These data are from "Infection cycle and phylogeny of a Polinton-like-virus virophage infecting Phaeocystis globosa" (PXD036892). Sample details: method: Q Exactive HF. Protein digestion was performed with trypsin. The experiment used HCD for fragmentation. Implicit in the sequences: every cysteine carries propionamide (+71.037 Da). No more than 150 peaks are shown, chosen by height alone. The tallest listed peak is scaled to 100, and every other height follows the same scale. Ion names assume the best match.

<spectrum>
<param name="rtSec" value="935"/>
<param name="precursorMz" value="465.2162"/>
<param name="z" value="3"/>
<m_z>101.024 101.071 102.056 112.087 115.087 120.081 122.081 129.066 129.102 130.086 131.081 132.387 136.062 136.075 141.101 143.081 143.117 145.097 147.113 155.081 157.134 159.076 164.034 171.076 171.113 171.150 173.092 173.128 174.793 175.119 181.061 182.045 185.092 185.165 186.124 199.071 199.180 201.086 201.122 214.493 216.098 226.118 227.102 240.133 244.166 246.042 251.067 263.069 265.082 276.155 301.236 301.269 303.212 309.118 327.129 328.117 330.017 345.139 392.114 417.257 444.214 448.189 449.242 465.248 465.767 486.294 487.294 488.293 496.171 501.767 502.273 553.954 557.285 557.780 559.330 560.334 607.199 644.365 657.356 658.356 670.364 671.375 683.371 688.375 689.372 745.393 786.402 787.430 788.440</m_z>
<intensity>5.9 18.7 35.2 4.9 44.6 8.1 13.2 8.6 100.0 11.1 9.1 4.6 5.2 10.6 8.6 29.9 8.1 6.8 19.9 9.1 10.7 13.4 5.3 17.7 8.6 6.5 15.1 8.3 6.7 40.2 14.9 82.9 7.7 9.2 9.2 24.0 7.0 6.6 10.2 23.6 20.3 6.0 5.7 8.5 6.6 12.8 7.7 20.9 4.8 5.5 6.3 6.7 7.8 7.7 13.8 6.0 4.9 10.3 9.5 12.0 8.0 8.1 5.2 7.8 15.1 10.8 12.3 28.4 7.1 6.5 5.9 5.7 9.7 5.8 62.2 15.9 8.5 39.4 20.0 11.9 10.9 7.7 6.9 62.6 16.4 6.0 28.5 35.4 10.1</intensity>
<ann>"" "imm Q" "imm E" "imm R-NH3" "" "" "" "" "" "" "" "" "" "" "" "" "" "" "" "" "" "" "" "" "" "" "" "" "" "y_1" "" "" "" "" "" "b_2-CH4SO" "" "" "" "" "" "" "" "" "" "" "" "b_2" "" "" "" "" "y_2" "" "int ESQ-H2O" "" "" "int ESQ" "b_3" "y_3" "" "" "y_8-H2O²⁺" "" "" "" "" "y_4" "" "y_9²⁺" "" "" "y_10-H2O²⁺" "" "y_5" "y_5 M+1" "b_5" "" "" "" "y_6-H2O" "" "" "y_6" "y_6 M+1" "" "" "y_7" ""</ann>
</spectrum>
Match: DM(+15.99)ESQVEAANKR [99%]
Mods: oxidation on M2
Mass error: -2.6 ppm
Backbone bonds with an ion: 9 of 11
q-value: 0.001
Source protein: Uncharacterized protein (PANT1444_LOCUS1654, A0A7S0DYN5)
Stretches of unproven order: D1-M2, S4-Q5